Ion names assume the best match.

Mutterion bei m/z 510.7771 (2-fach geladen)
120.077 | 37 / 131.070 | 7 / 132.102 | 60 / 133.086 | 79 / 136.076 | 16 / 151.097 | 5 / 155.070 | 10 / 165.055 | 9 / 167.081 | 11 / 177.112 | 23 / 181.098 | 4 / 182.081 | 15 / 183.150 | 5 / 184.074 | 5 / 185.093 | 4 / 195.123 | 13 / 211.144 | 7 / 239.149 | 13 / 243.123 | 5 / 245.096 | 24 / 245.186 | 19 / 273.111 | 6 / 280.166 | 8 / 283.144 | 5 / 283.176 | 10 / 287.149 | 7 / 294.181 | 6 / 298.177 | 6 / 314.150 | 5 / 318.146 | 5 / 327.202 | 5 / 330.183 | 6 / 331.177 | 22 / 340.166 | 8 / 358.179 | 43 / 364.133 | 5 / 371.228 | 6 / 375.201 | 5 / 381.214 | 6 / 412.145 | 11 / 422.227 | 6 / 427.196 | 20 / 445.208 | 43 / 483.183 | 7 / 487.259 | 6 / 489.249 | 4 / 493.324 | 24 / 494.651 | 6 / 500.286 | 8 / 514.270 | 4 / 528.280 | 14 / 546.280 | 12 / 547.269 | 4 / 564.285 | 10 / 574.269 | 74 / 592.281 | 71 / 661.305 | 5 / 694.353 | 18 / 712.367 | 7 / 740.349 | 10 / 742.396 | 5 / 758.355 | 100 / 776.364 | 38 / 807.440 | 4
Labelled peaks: y1 +L = 132.102, y2 +L = 245.186, b2 +M(+15.99)P = 245.096, b3 +L = 358.179, b4 +S = 445.208, b5 +F = 592.281, b7 +PS = 776.364, b2-CH4SO = 181.098, b3-CH4SO = 294.181, b3-H2O = 340.166, b4-CH4SO = 381.214, b5-CH4SO = 528.280, b5-H2O = 574.269, b7-CH4SO = 712.367, b7-H2O = 758.355, a3 = 330.183, a5 = 564.285, int PS-H2O = 167.081, int PL-CO = 183.150, int PS = 185.093, int PL = 211.144, int PLS-H2O = 280.166, int PLS = 298.177
Rank 1: M(+15.99)PLSFPSLL (0.99)
Modifications: oxidation on M1; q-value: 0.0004; Order not shown by the fragments: M1-P2, P6-S7

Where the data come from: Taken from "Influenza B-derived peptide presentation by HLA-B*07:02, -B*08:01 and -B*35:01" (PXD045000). Organism(s): Homo sapiens. Cryomilled cell lysis, HLA-I immunoaffinity purification with W6/32, acid elution, RP-HPLC fractionation pooled into 9 pools, iRT peptides spiked; DDA LC-MS/MS on Q Exactive Plus. Experimental condition: strain: C1R.B*35:01; material: B-lymphoblastoid cells; genotype: transfected with HLA-B*35:01; treatment: uninfected; extract: HLA class I peptides immunopurified with W6/32 antibody; fraction: pool 9. The peptides were measured without protease digestion.